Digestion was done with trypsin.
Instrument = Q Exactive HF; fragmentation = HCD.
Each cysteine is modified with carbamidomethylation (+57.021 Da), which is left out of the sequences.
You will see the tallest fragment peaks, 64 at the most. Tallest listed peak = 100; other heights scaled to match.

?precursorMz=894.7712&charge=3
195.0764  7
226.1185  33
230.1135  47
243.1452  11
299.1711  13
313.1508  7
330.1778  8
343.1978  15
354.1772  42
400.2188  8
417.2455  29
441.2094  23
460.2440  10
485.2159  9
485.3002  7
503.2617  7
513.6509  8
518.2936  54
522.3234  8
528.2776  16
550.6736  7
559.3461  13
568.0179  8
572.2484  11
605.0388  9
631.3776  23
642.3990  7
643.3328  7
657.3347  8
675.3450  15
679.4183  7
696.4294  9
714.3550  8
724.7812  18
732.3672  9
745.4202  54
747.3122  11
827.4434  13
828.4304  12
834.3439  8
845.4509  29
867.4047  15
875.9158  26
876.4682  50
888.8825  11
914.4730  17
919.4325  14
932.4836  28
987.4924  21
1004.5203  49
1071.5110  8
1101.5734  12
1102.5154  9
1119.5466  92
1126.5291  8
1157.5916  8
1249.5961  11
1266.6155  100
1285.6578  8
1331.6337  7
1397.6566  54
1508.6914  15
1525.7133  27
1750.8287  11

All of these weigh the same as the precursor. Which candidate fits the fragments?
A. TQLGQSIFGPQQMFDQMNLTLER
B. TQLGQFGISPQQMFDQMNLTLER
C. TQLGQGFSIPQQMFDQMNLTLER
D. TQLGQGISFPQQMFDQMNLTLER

TQLGQFGISPQQMFDQMNLTLER, labeled B.

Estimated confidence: 0.99
Peak annotations: {"y_3": 417.2455, "y_4": 518.2936, "y_5": 631.3776, "y_6": 745.4202, "y_7": 876.4682, "y_8": 1004.5203, "y_9": 1119.5466, "y_10": 1266.6155, "y_11": 1397.6566, "y_12": 1525.7133, "y_14": 1750.8287, "y_14²⁺": 875.9158, "y_15²⁺": 919.4325, "b_2": 230.1135, "b_3": 343.1978, "b_4": 400.2188, "b_5": 528.2776, "b_6": 675.3450, "b_7": 732.3672, "b_8": 845.4509, "b_9": 932.4836, "b_11": 1157.5916, "b_12": 1285.6578, "y_8-NH3": 987.4924, "y_9-NH3": 1102.5154, "y_10-NH3": 1249.5961, "y_12-NH3": 1508.6914, "y_14-NH3²⁺": 867.4047, "b_6-H2O": 657.3347, "b_7-H2O": 714.3550, "b_8-H2O": 827.4434, "b_8-NH3": 828.4304, "b_9-H2O": 914.4730, "int(PQ)": 226.1185, "int(QLG)": 299.1711, "int(SPQ)": 313.1508, "int(PQQ)": 354.1772, "int(SPQQ)": 441.2094, "int(PQQM)": 485.2159, "int(PQQMFD)": 747.3122}